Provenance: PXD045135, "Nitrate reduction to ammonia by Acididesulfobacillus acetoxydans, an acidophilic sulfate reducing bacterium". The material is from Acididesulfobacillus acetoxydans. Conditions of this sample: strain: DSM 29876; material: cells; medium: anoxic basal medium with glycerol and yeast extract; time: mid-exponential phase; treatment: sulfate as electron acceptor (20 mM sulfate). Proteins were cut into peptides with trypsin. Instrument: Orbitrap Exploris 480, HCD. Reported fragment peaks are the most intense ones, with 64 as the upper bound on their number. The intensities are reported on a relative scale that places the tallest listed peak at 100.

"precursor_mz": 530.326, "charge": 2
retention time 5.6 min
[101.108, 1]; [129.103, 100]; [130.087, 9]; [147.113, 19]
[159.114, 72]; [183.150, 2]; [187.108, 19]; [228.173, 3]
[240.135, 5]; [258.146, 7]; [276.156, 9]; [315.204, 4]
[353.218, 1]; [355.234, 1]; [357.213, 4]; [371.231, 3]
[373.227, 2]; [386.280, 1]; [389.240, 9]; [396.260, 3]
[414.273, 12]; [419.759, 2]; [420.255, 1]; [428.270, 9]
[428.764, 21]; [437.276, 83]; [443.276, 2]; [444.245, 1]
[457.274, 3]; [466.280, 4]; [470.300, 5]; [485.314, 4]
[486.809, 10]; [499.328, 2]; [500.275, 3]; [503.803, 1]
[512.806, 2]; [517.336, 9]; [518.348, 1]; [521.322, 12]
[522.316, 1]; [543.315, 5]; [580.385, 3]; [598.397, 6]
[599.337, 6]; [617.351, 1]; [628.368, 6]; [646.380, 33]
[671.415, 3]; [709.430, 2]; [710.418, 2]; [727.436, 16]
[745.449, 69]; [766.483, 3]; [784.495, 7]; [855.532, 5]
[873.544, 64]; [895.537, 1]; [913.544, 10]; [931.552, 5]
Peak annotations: 147.113 is y1, 276.156 is y2, 389.240 is y3, 517.336 is y4, 646.380 is y5, 745.449 is y6, 373.227 is y6 2+, 873.544 is y7, 437.276 is y7 2+, 486.809 is y8 2+, 187.108 is b2, 315.204 is b3, 414.273 is b4, 543.315 is b5, 671.415 is b6, 784.495 is b7, 913.544 is b8, 457.274 is b8 2+, 129.103 is y1-H2O, 130.087 is y1-NH3, 258.146 is y2-H2O, 371.231 is y3-H2O, 499.328 is y4-H2O, 628.368 is y5-H2O, 727.436 is y6-H2O, 855.532 is y7-H2O, 428.270 is y7-H2O 2+, 428.764 is y7-NH3 2+, 396.260 is b4-H2O, 766.483 is b7-H2O, 895.537 is b8-H2O, 159.114 is a2, 386.280 is a4, 521.322 is prec-H2O 2+, 228.173 is int(VK), 357.213 is int(KVE), 470.300 is int(VEKL), 485.314 is int(KVEK), 500.275 is int(EKLE), 101.108 is Imm-K
Putative peptide: SVKVEKLEK, 0.99
Formula: C47H86N12O15; Monoisotopic mass: 1058.6336 Da; Matched intensity: 93%; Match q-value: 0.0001; Taxon: Acididesulfobacillus acetoxydans; Measured neutral mass: 1058.637 Da